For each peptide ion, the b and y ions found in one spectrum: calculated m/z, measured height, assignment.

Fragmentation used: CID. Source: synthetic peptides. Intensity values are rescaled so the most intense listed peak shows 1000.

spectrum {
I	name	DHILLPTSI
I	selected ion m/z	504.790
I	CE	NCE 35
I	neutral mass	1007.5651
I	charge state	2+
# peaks
219.134 ... 130 y2;
320.182 ... 10 y3;
366.177 ... 10 b3;
395.727 ... 20 b7++;
417.234 ... 970 y4;
439.243 ... 170 b8++;
479.261 ... 90 b4;
530.318 ... 80 y5;
592.345 ... 1000 b5;
689.398 ... 20 b6;
790.446 ... 250 b7;
877.478 ... 150 b8
}

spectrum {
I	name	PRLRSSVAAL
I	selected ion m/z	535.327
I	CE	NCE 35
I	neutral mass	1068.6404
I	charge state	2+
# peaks
203.139 ... 50 y2;
254.161 ... 90 b2;
274.176 ... 20 y3;
305.693 ... 30 b5++;
349.209 ... 80 b6++;
367.245 ... 40 b3;
373.245 ... 10 y4;
398.743 ... 100 b7++;
408.751 ... 20 y8++;
434.262 ... 330 b8++;
460.277 ... 320 y5;
469.780 ... 1000 b9++;
486.801 ... 120 y9++;
523.346 ... 50 b4;
610.378 ... 20 b5;
697.410 ... 10 b6;
703.410 ... 40 y7;
796.479 ... 20 b7;
816.494 ... 190 y8;
867.516 ... 30 b8;
938.553 ... 50 b9
}

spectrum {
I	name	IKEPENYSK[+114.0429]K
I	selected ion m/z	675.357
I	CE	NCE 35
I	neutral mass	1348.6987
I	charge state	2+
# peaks
242.186 ... 130 b2;
371.229 ... 390 b3;
389.251 ... 20 y2;
476.283 ... 70 y3;
490.246 ... 40 y7++;
554.767 ... 20 y8++;
597.324 ... 30 b5;
602.304 ... 20 b9++;
618.815 ... 300 y9++;
639.346 ... 50 y4;
711.367 ... 10 b6;
753.389 ... 80 y5;
874.430 ... 20 b7;
882.432 ... 20 y6;
961.463 ... 50 b8;
979.484 ... 1000 y7;
1108.527 ... 380 y8;
1203.600 ... 40 b9
}

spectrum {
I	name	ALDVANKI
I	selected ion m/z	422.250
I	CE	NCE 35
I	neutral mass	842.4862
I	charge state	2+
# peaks
132.102 ... 60 y1;
185.128 ... 310 b2;
260.197 ... 30 y2;
300.155 ... 210 b3;
330.190 ... 20 y6++;
356.703 ... 140 b7++;
374.240 ... 120 y3;
386.732 ... 30 y7++;
399.224 ... 490 b4;
445.277 ... 400 y4;
470.261 ... 80 b5;
544.345 ... 190 y5;
584.304 ... 70 b6;
659.372 ... 1000 y6;
712.399 ... 350 b7
}

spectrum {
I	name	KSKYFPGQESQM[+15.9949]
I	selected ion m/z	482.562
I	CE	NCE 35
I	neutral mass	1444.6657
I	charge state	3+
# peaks
166.053 ... 114 y1;
327.684 ... 38 b5++;
468.751 ... 13 b8++;
533.272 ... 89 b9++;
576.788 ... 63 b10++;
640.817 ... 1000 b11++;
654.361 ... 13 b5
}

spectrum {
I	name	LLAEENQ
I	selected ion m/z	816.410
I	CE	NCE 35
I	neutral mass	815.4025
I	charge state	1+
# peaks
261.119 ... 90 y2;
298.213 ... 30 b3;
390.162 ... 240 y3;
427.255 ... 280 b4;
519.205 ... 330 y4;
556.298 ... 930 b5;
590.242 ... 970 y5;
670.341 ... 1000 b6;
703.326 ... 200 y6
}